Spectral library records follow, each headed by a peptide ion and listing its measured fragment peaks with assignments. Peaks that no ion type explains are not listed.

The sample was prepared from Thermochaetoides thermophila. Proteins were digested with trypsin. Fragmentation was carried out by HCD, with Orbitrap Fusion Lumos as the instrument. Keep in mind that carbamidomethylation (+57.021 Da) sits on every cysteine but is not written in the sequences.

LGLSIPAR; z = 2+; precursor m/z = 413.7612
201.12 53 (int. LS)
240.13 42 (int. GLS-H2O)
258.14 53 (int. GLS)
326.18 151 (y3-NH3)
343.21 587 (y3)
348.22 45 (y7-H2O^2)
353.22 40 (b4-H2O)
456.29 250 (y4)
543.32 1000 (y5)
656.41 223 (y6)
695.42 55 (y7-H2O)
713.43 786 (y7)
ID confidence: confident

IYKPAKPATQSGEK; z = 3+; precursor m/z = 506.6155
200.14 121 (int. AK)
249.16 490 (a2)
277.15 113 (b2)
292.16 218 (int. YK)
297.19 405 (int. KPA)
409.21 386 (y8^2)
414.57 101 (y12^3)
425.29 107 (int. KPAK)
473.25 184 (y9^2)
557.30 938 (y11^2)
612.34 149 (y12-H2O^2)
612.83 162 (b12-H2O^2)
621.34 523 (y12^2)
621.85 540 (b12^2)
649.32 162 (y6)
702.88 241 (y13^2)
720.35 152 (y7)
817.40 1000 (y8)
1016.53 76 (y10)
1113.58 219 (y11)
ID confidence: confident